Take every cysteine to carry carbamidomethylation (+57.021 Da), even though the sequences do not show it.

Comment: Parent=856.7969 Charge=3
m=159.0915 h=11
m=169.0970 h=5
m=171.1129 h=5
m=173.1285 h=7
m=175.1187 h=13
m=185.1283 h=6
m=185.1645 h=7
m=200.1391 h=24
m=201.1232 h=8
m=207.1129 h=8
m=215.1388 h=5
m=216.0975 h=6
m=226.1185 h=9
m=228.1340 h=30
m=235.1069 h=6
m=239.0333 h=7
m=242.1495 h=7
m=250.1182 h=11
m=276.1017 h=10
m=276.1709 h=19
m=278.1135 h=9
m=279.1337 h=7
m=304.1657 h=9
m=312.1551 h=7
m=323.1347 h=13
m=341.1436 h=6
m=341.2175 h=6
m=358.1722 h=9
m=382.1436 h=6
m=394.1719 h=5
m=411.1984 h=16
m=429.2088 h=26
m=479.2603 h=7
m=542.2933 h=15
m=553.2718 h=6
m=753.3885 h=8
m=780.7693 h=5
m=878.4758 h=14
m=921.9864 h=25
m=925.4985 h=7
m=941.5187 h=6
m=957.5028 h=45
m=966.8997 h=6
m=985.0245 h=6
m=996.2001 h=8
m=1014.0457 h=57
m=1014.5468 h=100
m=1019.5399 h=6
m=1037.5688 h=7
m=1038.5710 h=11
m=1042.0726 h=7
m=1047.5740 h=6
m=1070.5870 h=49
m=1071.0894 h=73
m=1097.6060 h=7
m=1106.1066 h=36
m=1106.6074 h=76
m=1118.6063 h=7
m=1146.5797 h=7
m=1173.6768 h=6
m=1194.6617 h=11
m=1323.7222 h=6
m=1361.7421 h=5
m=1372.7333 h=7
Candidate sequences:
1) DNKAIIASNIMYVVGQYPRFLR - 90%
Elemental formula: C117H186N32O31S; Theoretical neutral mass: 2567.3682 Da; Mass error: +0.2 ppm; Matched intensity: 59%; From protein: Exportin-1 (emb, Q9TVM2); Observed mass: 2567.369 Da; Stretches of unproven order: D1-K3, N9-L21
Ions assigned: 175.12 -> y1+, 341.14 -> b3-NH3+, 358.17 -> b3+, 411.20 -> b4-H2O+, 429.21 -> b4+, 542.29 -> b5+, 878.48 -> y14++, 921.99 -> y15++, 957.50 -> y16++, 1014.05 -> y17++, 1014.55 -> y17++ M+1, 1019.54 -> y8-NH3+, 1070.59 -> y18++, 1071.09 -> y18++ M+1, 1106.11 -> y19++, 1106.61 -> y19++ M+1, 1118.61 -> y9-NH3+

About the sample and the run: The sample was taken from Drosophila melanogaster. Sample conditions: material: ovary; genotype: transgenic Zucchini-TurboID; treatment: bait: Zucchini-TurboID; extract: streptavidin-enriched biotinylated peptides. The peptides come from proteins digested with trypsin. MS/MS on Orbitrap Eclipse, fragmentation by HCD.